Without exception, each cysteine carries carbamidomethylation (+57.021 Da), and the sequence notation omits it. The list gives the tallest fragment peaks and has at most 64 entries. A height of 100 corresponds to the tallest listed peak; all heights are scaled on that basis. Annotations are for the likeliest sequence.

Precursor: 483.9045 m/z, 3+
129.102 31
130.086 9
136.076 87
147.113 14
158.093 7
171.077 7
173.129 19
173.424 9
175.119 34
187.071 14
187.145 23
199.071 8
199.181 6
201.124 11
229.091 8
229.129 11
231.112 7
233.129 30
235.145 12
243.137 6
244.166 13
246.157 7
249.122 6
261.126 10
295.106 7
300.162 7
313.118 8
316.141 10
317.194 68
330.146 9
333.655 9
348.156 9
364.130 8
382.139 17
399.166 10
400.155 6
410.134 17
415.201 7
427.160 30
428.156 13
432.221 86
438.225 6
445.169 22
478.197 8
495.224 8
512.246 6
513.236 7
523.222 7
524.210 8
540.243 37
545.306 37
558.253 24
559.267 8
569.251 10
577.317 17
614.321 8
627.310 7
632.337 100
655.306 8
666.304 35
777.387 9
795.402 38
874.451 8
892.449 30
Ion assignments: y(1) +R = 175.119 | y(2) +A = 246.157 | y(3) +A = 317.194 | y(4) +D = 432.221 | y(5) +L = 545.306 | y(6) +S = 632.337 | y(7) +Y = 795.402 | y(8) +P = 892.449 | b(4) = 445.169 | b(5) +L = 558.253 | b(6) +P = 655.306 | y(1)-NH3 = 158.093 | y(2)-NH3 = 229.129 | y(6)-H2O = 614.321 | y(7)-H2O = 777.387 | y(8)-H2O = 874.451 | b(2)-H2O = 199.071 | b(3)-H2O = 313.118 | b(4)-H2O = 427.160 | b(5)-H2O = 540.243 | a(6) = 627.310 | SL-CO internal = 173.129 | DA internal = 187.071 | SL internal = 201.124 | PY-CO internal = 233.129 | PY internal = 261.126 | PYS-H2O internal = 330.146 | PYS internal = 348.156 | Imm-Y = 136.076
Plausible peptides:
- ESNNLPYSLDAAR (0.99)
PTMs: none | Formula: C61H96N18O23 | Calculated monoisotopic mass: 1448.6896 Da | Precursor mass error: +1.4 ppm | Matched intensity: 67% | Cleavages seen: 9 of 12 | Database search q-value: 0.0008 | From protein: Acyl-CoA dehydrogenase, C-terminal domain protein (bcd2, D5RDU9) | Position in protein: 308-320 | Neutral mass: 1448.692 Da | Order not fixed by the main ion series: E1-N4

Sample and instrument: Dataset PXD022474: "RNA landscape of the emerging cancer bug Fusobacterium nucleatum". Organism(s): Fusobacterium nucleatum subsp. nucleatum ATCC 23726. Experimental condition: strain: ATCC 23726. For digestion, trypsin was used. Instrument = Orbitrap Fusion; fragmentation = HCD.